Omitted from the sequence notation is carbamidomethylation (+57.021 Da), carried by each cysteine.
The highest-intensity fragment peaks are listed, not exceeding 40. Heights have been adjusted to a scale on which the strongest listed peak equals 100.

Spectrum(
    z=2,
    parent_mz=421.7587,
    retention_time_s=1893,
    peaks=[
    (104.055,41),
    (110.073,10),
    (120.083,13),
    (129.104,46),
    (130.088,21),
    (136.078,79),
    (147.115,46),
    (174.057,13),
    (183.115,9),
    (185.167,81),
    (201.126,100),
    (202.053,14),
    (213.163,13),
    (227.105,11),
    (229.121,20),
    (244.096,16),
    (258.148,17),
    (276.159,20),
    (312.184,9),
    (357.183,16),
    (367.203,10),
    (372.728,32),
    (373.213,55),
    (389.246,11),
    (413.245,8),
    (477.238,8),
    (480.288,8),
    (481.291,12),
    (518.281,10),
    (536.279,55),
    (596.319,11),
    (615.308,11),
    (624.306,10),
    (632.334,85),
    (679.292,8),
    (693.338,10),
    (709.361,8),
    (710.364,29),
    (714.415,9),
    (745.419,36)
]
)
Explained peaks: 147.115 y1 +K, 714.415 y6, 130.088 y1-NH3, 227.105 b2-NH3, 413.245 parent-NH3^2
Match: KDELPIK (85%)
Formula: C38H67N9O12 | Calculated mass: 841.4909 Da | Precursor error: +14.1 ppm | Cleavages seen: 2 of 6 | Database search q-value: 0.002 | Measured neutral mass: 841.503 Da | Order not fixed by the main ion series: D2-I6

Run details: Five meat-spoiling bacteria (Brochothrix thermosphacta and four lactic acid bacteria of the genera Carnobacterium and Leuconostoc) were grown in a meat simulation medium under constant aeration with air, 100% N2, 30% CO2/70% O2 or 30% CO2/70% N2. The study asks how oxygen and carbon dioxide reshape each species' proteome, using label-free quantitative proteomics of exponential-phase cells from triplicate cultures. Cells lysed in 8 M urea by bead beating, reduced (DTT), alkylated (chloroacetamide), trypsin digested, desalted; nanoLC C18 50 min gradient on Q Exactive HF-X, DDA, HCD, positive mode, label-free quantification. For digestion, trypsin was used. MS instrument: Q Exactive HF-X | fragmentation: HCD.